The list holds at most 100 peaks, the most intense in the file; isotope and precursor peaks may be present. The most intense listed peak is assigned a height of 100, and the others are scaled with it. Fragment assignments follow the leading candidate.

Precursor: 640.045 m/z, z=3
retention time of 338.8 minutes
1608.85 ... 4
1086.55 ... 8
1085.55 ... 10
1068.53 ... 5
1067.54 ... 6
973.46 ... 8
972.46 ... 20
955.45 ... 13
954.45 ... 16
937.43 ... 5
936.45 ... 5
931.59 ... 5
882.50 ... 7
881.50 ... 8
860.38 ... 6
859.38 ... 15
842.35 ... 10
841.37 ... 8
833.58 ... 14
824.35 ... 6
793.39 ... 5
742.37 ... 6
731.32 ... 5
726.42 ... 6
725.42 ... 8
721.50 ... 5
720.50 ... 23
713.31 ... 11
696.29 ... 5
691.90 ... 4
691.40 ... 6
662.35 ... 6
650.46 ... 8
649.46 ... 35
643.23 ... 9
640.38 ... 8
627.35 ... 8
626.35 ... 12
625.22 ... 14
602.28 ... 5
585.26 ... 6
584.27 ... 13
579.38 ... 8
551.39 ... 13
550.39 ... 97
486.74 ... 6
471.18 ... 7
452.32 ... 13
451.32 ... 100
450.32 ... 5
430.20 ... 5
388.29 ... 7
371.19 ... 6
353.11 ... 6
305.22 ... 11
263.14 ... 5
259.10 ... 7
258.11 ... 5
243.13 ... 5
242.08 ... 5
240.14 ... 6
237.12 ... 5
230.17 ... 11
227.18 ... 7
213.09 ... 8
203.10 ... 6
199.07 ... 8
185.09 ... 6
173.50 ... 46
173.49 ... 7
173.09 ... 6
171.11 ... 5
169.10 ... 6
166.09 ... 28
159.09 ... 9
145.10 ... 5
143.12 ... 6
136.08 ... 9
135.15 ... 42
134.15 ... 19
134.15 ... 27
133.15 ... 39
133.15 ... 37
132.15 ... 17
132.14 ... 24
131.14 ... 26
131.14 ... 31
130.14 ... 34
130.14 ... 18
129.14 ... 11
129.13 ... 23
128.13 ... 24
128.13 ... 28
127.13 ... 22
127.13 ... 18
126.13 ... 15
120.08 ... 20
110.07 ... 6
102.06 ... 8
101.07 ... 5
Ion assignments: 101.07 = imm. Q | 102.06 = a1 | 126.13 = reporter ion | 127.13 = reporter ion | 127.13 = reporter ion | 128.13 = reporter ion | 128.13 = reporter ion | 129.13 = reporter ion | 129.14 = reporter ion | 130.14 = reporter ion | 130.14 = reporter ion | 131.14 = reporter ion | 131.14 = reporter ion | 132.14 = reporter ion | 132.15 = reporter ion | 133.15 = reporter ion | 133.15 = reporter ion | 134.15 = reporter ion | 134.15 = reporter ion | 135.15 = reporter ion | 143.12 = int. AV-CO | 171.11 = int. AV | 203.10 = a2 | 213.09 = b2-H2O | 227.18 = int. LL | 243.13 = int. LE | 258.11 = int. EQ | 259.10 = int. SGN | 305.22 = whole tag | 371.19 = int. LEQ | 451.32 = y1 | 452.32 = y1 13C | 471.18 = b5-H2O | 550.39 = y2 | 551.39 = y2 13C | 584.27 = b6-H2O | 602.28 = b6 | 649.46 = y3 | 650.46 = y3 13C | 713.31 = b7-H2O | 720.50 = y4 | 721.50 = y4 13C | 731.32 = b7 | 833.58 = y5 | 841.37 = b8-H2O | 842.35 = b8-NH3 | 859.38 = b8 | 860.38 = b8 13C | 954.45 = b9-H2O | 972.46 = b9 | 973.46 = b9 13C | 1067.54 = b10-H2O | 1068.53 = b10-H2O 13C | 1085.55 = b10 | 1086.55 = b10 13C
Likeliest peptide: ETSGNLEQLLLAVVK(tmtpro) (near certain)
Calculated mass: 1917.1107 Da
Backbone bonds with an ion: 9 of 14
Source protein: Annexin A5 (Anxa5, P48036)
Protein positions: 226-240
Taxon: Mus musculus
Precursor neutral mass: 1917.113 Da

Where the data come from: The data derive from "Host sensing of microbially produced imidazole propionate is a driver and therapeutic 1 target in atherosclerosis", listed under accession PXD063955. Organism(s): Mus musculus. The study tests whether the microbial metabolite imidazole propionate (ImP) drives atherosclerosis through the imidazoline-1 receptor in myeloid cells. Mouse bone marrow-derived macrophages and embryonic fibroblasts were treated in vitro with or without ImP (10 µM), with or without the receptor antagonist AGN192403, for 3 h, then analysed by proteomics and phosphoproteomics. The protease here was trypsin. Note that the data were acquired on Orbitrap Fusion with HCD fragmentation.